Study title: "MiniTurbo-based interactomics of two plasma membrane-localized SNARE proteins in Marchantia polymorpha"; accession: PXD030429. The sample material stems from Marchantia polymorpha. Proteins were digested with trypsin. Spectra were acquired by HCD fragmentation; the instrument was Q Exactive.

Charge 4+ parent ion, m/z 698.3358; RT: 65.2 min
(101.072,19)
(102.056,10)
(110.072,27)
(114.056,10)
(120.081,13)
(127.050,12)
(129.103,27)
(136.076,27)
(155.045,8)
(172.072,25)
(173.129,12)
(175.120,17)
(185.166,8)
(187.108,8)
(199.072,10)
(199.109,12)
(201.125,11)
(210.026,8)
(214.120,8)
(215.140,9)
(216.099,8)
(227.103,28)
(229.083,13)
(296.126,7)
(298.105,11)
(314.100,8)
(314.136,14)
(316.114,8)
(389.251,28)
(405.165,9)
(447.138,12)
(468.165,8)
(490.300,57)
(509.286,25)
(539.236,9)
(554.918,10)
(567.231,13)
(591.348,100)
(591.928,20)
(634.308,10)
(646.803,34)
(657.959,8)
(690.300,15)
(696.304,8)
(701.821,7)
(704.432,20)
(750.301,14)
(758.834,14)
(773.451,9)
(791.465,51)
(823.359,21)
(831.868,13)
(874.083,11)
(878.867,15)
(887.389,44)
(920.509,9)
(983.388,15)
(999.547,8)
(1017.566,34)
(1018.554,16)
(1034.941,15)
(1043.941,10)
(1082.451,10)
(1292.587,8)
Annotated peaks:
ion	m/z
y1	175.120
y3	389.251
y4	490.300
y5	591.348
y6	704.432
y7	791.465
y8	920.509
y9	1017.566
y9²⁺	509.286
b2	172.072
b12²⁺	758.834
b13²⁺	823.359
b14²⁺	887.389
b14³⁺	591.928
b17³⁺	696.304
y7-H2O	773.451
y9-H2O	999.547
b2-NH3	155.045
b14-NH3²⁺	878.867
b17-H2O²⁺	1034.941
internal SL-CO	173.129
internal PE-CO	199.109
internal SL	201.125
internal LT	215.140
internal PE	227.103
internal PES-H2O	296.126
internal PES	314.136
immonium Q	101.072
immonium E	102.056
immonium H	110.072
immonium Y	136.076
Top hit: GNYDHYMQKEIHEQPESLTTTLR
Confidence in the match: 0.99
Modifications: none
Molecular formula: C120H184N34O41S
Calculated monoisotopic mass: 2789.3079 Da
Explained intensity: 65%
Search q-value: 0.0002
Residues whose order the peaks leave open: G1-N2, Y3-H12, T21-L22